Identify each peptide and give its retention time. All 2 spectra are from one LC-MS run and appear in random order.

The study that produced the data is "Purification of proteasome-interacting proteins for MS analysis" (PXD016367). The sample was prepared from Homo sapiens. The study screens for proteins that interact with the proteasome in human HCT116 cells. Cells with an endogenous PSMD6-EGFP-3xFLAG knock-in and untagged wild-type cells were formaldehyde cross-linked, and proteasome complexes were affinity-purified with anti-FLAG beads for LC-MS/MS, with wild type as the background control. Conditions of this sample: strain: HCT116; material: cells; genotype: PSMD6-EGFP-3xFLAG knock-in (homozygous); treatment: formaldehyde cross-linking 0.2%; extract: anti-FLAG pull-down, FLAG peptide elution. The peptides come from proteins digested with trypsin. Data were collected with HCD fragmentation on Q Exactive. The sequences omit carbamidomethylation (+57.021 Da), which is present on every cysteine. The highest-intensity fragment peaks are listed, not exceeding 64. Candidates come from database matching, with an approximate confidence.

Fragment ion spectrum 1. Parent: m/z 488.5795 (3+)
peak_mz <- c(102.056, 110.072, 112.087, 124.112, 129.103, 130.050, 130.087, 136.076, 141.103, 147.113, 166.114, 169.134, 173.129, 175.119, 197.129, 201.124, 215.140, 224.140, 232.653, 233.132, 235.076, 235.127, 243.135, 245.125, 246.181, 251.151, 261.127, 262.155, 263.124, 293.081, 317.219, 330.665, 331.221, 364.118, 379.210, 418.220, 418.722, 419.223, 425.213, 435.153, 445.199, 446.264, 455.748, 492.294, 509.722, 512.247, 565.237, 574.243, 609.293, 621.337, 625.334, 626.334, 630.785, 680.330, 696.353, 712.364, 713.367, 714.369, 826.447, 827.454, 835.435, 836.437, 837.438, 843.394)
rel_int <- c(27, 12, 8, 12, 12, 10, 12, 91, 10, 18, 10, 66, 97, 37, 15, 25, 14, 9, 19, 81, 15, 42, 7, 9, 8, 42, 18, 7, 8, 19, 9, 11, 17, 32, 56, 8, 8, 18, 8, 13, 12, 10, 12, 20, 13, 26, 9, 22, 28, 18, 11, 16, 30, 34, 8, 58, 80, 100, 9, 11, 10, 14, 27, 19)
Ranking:
1. IHQIEYAM[Dioxidation]EAVK - fairly confident
Peaks accounted for:
102.056 imm E
110.072 imm H
129.103 y1-H2O
130.087 y1-NH3
136.076 imm Y
147.113 y1
246.181 y2
251.151 b2
317.219 y3
364.118 internal-AM[Dioxidation]E
379.210 b3
435.153 internal-AM[Dioxidation]EA
446.264 y4
492.294 b4
609.293 y5
621.337 b5
680.330 y6
843.394 y7
RT: 59.5 min

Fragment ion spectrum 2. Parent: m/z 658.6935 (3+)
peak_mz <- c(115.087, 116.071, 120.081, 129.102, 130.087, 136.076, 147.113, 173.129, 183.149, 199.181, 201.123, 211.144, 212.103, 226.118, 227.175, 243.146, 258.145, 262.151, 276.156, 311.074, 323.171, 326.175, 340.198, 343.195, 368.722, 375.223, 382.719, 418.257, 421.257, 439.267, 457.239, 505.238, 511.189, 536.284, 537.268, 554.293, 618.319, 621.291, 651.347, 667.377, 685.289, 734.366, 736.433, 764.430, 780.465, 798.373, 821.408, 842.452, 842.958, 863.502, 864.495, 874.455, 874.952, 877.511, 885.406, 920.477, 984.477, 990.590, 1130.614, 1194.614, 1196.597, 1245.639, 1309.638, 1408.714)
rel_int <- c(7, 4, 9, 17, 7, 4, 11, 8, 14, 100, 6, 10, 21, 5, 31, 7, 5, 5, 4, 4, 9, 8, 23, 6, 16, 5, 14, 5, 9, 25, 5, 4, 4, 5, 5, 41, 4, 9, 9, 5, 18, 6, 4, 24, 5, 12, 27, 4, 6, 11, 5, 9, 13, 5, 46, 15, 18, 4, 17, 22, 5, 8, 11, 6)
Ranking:
1. ILPNKVDPLVSLM[Oxidation]M[Dioxidation]VEK - fairly confident
Peaks accounted for:
129.102 y1-H2O
130.087 y1-NH3
147.113 y1
173.129 internal-SL-CO
183.149 internal-LP-CO
199.181 a2
201.123 internal-SL
211.144 internal-LP
212.103 internal-PN
227.175 b2
243.146 internal-NK
258.145 y2-H2O
276.156 y2
311.074 internal-M[Oxidation]M[Dioxidation]
340.198 internal-PNK
343.195 internal-KVD
375.223 y3
439.267 b8++
457.239 internal-NKVD
511.189 internal-SLM[Oxidation]M[Dioxidation]
554.293 internal-PNKVD
621.291 y5-CH4SO
651.347 internal-PNKVDP
685.289 y5
780.465 b7
798.373 y6
821.408 y7-CH4SO
842.452 y15-CH4SO++
842.958 y15-CH4SO++ iso1
874.455 y15++
874.952 y15++ iso1
877.511 b8
885.406 y7
920.477 y8-CH4SO
984.477 y8
990.590 b9
1130.614 y10-CH4SO
1194.614 y10
1245.639 y11-CH4SO
1309.638 y11
1408.714 y12
RT: 84.0 min